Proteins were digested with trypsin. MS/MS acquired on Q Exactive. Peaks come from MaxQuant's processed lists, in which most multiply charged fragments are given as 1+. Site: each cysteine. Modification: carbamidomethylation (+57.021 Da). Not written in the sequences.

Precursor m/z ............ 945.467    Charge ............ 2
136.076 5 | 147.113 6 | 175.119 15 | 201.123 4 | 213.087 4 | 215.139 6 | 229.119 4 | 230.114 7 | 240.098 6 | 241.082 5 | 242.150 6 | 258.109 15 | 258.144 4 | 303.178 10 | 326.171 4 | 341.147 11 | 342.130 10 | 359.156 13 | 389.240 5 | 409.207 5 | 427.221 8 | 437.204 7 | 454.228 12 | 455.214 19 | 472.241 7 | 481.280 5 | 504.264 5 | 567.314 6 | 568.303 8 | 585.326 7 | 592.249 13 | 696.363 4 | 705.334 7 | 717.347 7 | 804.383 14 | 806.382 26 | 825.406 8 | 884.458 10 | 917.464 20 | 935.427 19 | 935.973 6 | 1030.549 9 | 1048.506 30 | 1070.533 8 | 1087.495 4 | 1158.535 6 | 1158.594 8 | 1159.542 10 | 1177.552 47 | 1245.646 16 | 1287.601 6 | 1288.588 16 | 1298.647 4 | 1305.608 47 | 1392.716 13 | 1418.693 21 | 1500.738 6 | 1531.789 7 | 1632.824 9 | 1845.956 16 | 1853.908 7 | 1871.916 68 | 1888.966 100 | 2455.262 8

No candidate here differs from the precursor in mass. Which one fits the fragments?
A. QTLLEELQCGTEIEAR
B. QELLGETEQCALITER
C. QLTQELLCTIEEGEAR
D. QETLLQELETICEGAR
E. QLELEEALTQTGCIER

D, namely QETLLQELETICEGAR. Matching b and y ions: 5 for A, 3 for B, 3 for C, 16 for D and 2 for E.

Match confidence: almost certain
Annotation: 1305.608: y11 | 1177.552: y10 | 1048.506: y9 | 806.382: y7 | 1418.693: y12 | 935.427: y8 | 455.214: b4-NH3 | 1288.588: y11-NH3 | 258.109: b2 | 175.119: y1 | 592.249: y5 | 359.156: b3 | 454.228: b4-H2O | 341.147: b3-H2O | 342.130: b3-NH3 | 1159.542: y10-H2O | 303.178: y3 | 1632.824: y14 | 568.303: b5-NH3 | 825.406: b7-NH3 | 705.334: y6 | 472.241: b4 | 230.114: a2 | 1531.789: y13 | 585.326: b5 | 242.150: int LQ | 567.314: b5-H2O | 240.098: b2-H2O | 215.139: int TL | 1287.601: y11-H2O | 241.082: b2-NH3 | 696.363: b6-NH3